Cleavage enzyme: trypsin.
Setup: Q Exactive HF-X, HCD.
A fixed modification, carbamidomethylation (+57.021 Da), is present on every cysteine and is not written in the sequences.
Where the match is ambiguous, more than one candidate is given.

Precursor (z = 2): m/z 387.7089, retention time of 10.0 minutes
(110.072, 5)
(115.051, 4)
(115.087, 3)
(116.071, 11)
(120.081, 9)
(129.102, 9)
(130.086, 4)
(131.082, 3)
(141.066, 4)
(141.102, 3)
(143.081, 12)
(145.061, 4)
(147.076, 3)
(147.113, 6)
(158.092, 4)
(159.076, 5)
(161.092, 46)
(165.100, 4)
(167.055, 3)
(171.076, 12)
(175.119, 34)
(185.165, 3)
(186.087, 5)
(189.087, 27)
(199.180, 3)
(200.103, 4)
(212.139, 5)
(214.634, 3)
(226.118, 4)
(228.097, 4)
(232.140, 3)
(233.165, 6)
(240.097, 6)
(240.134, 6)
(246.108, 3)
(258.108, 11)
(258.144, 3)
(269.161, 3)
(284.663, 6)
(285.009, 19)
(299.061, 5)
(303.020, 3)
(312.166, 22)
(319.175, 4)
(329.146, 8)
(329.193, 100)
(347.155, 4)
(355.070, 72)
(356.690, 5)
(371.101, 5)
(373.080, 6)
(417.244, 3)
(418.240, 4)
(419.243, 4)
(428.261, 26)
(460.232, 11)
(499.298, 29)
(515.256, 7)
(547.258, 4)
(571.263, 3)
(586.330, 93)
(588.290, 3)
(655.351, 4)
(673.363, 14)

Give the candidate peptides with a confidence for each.
TSSAVPGR
Certainty: 0.99

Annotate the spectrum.
int. SA-CO at 131.082, int. SA-H2O at 141.066, y1-NH3 at 158.092, int. SA at 159.076, a2 at 161.092, b2-H2O at 171.076, y1 at 175.119, b2 at 189.087, y4++ at 214.634, int. SSA-H2O at 228.097, y2 at 232.140, int. SAV-H2O at 240.134, int. SSA at 246.108, b3-H2O at 258.108, int. SAV at 258.144, y6-H2O++ at 284.663, y3-NH3 at 312.166, b4-H2O at 329.146, y3 at 329.193, b4 at 347.155, y4 at 428.261, y5 at 499.298, y6 at 586.330, y7-H2O at 655.351, y7 at 673.363

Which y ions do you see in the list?
y1, y2, y3, y4, y5, y6 and y7.